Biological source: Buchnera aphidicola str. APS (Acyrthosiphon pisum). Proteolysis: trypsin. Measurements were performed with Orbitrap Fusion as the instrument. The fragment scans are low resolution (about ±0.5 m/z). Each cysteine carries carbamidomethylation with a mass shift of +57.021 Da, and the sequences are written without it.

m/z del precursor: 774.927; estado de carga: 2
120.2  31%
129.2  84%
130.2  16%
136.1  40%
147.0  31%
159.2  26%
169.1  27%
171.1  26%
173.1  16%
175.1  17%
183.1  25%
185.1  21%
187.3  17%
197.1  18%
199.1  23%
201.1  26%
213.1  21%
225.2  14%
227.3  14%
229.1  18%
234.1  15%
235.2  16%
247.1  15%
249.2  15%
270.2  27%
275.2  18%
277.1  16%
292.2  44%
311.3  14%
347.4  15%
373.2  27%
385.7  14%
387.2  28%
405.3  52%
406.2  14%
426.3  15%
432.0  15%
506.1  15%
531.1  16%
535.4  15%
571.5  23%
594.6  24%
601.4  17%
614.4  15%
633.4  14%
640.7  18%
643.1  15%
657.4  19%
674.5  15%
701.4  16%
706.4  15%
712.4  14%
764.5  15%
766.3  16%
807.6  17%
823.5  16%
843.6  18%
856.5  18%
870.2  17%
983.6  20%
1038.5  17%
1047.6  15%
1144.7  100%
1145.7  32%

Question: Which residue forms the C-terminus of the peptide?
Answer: K, lysine.

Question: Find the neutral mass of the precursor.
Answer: M = (m/z − 1.00728) × 2 = 1547.839 Da.

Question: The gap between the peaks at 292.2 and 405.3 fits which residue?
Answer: The gap equals 113.1 and corresponds to leucine or isoleucine (L/I), which has a residue mass of 113.1.

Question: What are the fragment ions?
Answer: 147.0 = y(1) +K, 506.1 = y(4) +DML, 706.4 = y(6) +SL, 1047.6 = y(10), 1144.7 = y(11) +P, 292.2 = b(2) +YK, 405.3 = b(3) +I, 601.4 = b(5) +PV, 843.6 = b(8) +NAG, 129.2 = y(1)-H2O, 275.2 = b(2)-NH3, 387.2 = b(3)-H2O, 373.2 = y(3)-H2O or y(7)-H2O(2+), 406.2 = b(3) 13C, 1145.7 = y(11) 13C

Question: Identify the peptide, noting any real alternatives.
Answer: YKIPVNAGSLDMLK 99%

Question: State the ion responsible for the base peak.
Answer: At m/z 1144.7 the ion is y(11), which denotes the last 11 residues (PVNAGSLDMLK), charge 1+.